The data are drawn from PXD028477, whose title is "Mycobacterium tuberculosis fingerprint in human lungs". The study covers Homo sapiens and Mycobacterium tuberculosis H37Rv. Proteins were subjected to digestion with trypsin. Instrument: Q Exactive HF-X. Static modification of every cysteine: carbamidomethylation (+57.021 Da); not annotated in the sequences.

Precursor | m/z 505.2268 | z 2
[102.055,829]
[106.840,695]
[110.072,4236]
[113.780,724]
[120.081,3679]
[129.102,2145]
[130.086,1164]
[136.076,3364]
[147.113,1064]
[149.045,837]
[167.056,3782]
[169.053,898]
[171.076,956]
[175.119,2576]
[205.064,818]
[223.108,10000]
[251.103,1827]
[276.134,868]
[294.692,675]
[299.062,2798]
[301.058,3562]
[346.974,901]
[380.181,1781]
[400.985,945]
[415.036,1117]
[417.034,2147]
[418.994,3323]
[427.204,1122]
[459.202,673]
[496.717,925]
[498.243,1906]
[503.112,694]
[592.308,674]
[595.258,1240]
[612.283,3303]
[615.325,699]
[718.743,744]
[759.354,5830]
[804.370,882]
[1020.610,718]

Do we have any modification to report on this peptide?
The answer is no.

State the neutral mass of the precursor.
Applying (m/z − 1.00728) × 2 yields 1008.439 Da.

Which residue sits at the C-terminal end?
It is arginine (R).

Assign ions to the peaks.
175.119: y1
427.204: y3
498.243: y4
612.283: y5
759.354: y6
380.181: y6²⁺
251.103: b2
595.258: y5-NH3
223.108: a2
496.717: prec-NH3²⁺
110.072: Imm-H
120.081: Imm-F
136.076: Imm-Y

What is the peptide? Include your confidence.
SYFNAHDR
Estimated probability: 99%

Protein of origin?
Conserved protein (Rv3169, O53319, Mycobacterium tuberculosis), residues 34 to 41.

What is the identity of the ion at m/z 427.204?
That peak, m/z 427.204, is y3: the last 3 residues (HDR), charge 1+.

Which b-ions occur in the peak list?
b2.